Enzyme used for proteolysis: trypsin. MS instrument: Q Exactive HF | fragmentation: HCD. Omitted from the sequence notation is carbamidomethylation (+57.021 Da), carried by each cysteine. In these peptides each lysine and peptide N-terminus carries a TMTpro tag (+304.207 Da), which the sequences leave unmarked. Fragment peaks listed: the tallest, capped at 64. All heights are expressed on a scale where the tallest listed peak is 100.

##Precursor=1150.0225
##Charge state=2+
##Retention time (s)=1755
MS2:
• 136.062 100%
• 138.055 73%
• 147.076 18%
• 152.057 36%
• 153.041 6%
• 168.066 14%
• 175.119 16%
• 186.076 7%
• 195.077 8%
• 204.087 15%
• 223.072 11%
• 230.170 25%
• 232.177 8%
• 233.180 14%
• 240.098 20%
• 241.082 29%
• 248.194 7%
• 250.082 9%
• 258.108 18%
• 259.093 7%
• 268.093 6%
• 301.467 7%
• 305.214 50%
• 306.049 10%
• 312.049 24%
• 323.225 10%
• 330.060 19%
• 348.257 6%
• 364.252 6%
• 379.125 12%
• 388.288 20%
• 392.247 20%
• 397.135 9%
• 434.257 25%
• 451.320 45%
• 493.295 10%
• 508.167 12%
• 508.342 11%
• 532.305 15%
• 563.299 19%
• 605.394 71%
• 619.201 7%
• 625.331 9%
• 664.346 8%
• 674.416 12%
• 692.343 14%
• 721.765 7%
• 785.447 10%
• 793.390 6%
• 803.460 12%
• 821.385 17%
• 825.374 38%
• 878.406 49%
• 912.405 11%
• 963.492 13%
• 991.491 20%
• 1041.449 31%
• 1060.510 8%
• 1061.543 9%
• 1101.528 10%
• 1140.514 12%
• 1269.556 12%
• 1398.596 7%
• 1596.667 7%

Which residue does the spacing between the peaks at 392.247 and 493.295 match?
It works out to 101.048, which fits threonine (T) (residue mass 101.048).

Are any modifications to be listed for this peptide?
Yes, record phosphorylation on S12.

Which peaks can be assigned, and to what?
y1 451.32, y2 508.34, y3 605.39, b1 392.25, b2 493.30, b5 825.37, b6 912.41, b7 1041.45, b8 1140.51, b9 1269.56, b10 1398.60, y4-H3PO4 674.42, y5-H3PO4 803.46, y7-H3PO4 1061.54, b4-H2O 692.34, b12-H3PO4 1596.67, a1 364.25, a3 625.33, cleaved tag 305.21

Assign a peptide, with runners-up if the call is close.
  STCGDSEVEEES(ph)PGK [99%]

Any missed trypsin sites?
There are none.

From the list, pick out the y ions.
y1, y2 and y3.

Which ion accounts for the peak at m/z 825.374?
The peak at m/z 825.374 belongs to b5, i.e. the first 5 residues (STCGD), charge 1+.